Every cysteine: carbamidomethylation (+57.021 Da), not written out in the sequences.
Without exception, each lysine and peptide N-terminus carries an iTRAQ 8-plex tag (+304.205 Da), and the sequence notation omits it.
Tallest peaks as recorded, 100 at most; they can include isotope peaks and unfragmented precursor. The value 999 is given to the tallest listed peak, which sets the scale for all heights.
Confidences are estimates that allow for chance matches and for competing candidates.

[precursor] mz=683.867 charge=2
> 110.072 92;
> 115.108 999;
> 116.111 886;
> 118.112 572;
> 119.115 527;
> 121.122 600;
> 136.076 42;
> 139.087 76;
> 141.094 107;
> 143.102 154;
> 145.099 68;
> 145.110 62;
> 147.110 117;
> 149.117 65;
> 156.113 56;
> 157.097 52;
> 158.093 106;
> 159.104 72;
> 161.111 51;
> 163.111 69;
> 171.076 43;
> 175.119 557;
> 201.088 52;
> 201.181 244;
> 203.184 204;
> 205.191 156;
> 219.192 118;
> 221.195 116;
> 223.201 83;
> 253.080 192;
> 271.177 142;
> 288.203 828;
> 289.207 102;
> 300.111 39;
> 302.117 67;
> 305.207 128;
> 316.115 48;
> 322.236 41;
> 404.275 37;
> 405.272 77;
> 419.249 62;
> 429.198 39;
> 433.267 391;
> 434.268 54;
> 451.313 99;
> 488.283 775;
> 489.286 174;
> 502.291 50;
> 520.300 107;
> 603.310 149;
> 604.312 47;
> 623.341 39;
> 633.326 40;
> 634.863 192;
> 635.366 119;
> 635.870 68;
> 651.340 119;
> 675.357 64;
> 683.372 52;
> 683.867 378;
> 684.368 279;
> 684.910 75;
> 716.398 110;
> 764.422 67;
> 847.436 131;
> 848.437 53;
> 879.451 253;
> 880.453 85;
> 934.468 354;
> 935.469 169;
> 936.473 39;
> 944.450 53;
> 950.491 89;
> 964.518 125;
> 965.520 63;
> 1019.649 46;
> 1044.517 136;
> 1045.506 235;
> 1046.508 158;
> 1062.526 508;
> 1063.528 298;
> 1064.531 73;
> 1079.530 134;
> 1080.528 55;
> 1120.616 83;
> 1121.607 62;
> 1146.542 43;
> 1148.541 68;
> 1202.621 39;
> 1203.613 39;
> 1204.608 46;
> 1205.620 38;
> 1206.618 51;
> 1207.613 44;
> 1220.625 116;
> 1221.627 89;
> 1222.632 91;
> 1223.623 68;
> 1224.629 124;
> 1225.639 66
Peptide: QSMLDAEIR (confidence 0.99)
Calculated mass: 1365.7229 Da | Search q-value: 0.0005 | Observed mass: 1365.719 Da | Specificity: one end was not made by the enzyme
Fragment matches: tag reporter (115.108); tag reporter (116.111); y2 (288.203); y4 (488.283); tag reporter (121.122); tag reporter (118.112); y1 (175.119); tag reporter (119.115); b7-NH3 (1062.526); b1 (433.267); precursor^2 (683.867); y8 (934.468); b7-NH3 iso1 (1063.528); precursor^2 iso1 (684.368); b5 (879.451); y4 iso1 (489.286); y8 iso1 (935.469); y5 (603.310); y2-NH3 (271.177); b7 (1079.530); y7 (847.436); b3 (651.340); y6 (716.398); b2 (520.300); y1-NH3 (158.093); y2 iso1 (289.207); b6 (950.491); b5 iso1 (880.453); a1 (405.272); b7-NH3 iso2 (1064.531); b4 (764.422); precursor-NH3^2 (675.357); b7 iso1 (1080.528); b1 iso1 (434.268); y7 iso1 (848.437); int(AE) (201.088); b2-H2O (502.291); int(DAE) (316.115); y5 iso1 (604.312); b3-H2O (633.326); y8 iso2 (936.473); a3 (623.341); int(LDAE) (429.198)

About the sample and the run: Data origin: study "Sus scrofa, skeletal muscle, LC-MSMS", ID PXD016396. Taxonomy: Sus scrofa domesticus. Protein cleavage by trypsin. The instrument was Orbitrap Fusion, and the fragmentation method was HCD.